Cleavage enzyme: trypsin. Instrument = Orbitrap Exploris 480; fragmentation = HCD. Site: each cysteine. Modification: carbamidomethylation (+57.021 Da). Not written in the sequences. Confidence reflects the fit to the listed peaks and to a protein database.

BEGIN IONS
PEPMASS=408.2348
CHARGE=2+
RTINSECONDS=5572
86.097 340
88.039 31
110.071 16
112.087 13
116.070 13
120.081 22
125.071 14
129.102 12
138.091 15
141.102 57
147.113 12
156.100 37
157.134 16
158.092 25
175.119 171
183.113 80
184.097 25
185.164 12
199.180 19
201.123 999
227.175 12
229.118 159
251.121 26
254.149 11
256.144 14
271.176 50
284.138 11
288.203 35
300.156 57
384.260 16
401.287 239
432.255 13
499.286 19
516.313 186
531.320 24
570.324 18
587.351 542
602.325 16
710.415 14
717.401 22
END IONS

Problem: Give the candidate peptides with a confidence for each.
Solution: DLADLLR [99%]

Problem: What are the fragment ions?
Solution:
m/z 86.097: L/I immonium
m/z 88.039: a1
m/z 112.087: R-NH3 immonium
m/z 158.092: y1-NH3
m/z 175.119: y1
m/z 199.180: internal LL-CO
m/z 201.123: a2
m/z 227.175: internal LL
m/z 229.118: b2
m/z 271.176: y2-NH3
m/z 288.203: y2
m/z 300.156: b3
m/z 384.260: y3-NH3
m/z 401.287: y3
m/z 499.286: y4-NH3
m/z 516.313: y4
m/z 570.324: y5-NH3
m/z 587.351: y5

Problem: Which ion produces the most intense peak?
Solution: The ion a2 gives the peak at m/z 201.123; it corresponds to the first 2 residues (DL), charge 1+, minus CO.

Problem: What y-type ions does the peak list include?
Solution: y1, y2, y3, y4 and y5.

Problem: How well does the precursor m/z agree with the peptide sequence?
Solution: Against the calculated m/z of 408.2347, the error is +0.2 ppm.

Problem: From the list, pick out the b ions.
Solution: b2 and b3.